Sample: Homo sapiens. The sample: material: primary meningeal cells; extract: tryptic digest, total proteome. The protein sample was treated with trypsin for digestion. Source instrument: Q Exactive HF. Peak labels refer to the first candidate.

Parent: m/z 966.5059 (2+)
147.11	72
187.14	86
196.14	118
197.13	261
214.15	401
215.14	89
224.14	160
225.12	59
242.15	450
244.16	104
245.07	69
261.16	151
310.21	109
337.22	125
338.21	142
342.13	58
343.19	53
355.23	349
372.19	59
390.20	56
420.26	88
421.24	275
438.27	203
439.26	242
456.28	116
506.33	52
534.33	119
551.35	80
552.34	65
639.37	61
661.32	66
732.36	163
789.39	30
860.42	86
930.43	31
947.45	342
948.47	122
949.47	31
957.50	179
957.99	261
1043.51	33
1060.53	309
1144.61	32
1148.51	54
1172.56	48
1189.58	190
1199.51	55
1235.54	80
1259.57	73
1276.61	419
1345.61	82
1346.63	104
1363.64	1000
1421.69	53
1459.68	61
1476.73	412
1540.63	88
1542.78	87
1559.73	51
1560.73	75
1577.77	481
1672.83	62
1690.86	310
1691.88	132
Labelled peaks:
  147.11 y1
  187.14 internal LT-CO
  197.13 internal LT-H2O
  214.15 a2
  215.14 internal LT
  224.14 b2-H2O
  225.12 b2-NH3
  242.15 b2
  245.07 internal DE
  261.16 y2
  337.22 b3-H2O
  338.21 b3-NH3
  355.23 b3
  372.19 y3-H2O
  390.20 y3
  438.27 b4-H2O
  439.26 b4-NH3
  456.28 b4
  551.35 b5-H2O
  552.34 b5-NH3
  639.37 b6-NH3
  661.32 y5
  732.36 y6
  789.39 y14++
  860.42 y7
  930.43 y8-NH3
  947.45 y8
  957.50 p-H2O++
  957.99 p-NH3++
  1043.51 y9-NH3
  1060.53 y9
  1172.56 y10-NH3
  1189.58 y10
  1259.57 y11-NH3
  1276.61 y11
  1345.61 y12-H2O
  1346.63 y12-NH3
  1363.64 y12
  1459.68 y13-NH3
  1476.73 y13
  1560.73 y14-NH3
  1577.77 y14
  1672.83 y15-H2O
  1690.86 y15
Proposed peptide: QLLTLSSELSQARDENK (99%)
Theoretical neutral mass: 1930.9960 Da
Error: +0.7 ppm
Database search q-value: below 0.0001
Precursor neutral mass: 1930.997 Da
Order not shown by the fragments: Q1-L2, R13-D14